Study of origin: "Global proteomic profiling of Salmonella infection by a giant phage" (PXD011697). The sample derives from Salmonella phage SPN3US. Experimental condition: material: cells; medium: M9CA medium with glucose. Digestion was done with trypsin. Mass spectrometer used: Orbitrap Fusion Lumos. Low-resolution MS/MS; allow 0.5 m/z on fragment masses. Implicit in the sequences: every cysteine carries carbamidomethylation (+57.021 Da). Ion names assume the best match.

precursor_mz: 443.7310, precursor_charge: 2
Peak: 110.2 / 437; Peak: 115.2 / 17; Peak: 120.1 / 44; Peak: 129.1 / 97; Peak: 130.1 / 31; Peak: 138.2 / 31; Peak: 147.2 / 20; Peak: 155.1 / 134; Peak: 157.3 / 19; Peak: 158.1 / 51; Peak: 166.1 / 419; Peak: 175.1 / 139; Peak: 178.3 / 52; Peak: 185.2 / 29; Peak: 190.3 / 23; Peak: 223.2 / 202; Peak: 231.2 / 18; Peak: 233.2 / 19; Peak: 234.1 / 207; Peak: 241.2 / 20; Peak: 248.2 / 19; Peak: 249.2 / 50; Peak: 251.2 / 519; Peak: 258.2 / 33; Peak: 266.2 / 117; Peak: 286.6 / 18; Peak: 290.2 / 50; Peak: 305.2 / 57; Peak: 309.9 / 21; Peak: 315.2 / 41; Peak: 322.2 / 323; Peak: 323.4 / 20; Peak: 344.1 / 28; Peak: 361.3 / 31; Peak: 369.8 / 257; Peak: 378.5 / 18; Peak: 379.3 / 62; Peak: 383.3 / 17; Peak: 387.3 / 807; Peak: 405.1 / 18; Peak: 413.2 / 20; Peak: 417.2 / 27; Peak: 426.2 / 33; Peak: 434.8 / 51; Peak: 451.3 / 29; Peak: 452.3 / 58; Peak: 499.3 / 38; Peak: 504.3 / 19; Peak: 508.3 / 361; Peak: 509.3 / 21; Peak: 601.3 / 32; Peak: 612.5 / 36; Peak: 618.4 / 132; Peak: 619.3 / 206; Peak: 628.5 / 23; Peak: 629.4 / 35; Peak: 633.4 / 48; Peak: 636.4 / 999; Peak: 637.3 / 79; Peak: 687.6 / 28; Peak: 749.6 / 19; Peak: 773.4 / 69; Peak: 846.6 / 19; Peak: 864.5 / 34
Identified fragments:
175.1,y1
322.2,y2
451.3,y3
508.3,y4
636.4,y5
773.4,y6
387.3,y6++
251.2,b2
379.3,b3
158.1,y1-NH3
305.2,y2-NH3
619.3,y5-NH3
233.2,b2-H2O
361.3,b3-H2O
223.2,a2
434.8,prec-H2O++
110.2,immonium H
120.1,immonium F
509.3,y4 13C
637.3,y5 13C
Sequence: IHQGEFR
Assignment confidence: 99%
Matched intensity: 65%
Cleavages seen: 6 of 6
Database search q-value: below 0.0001
Neutral mass: 885.447 Da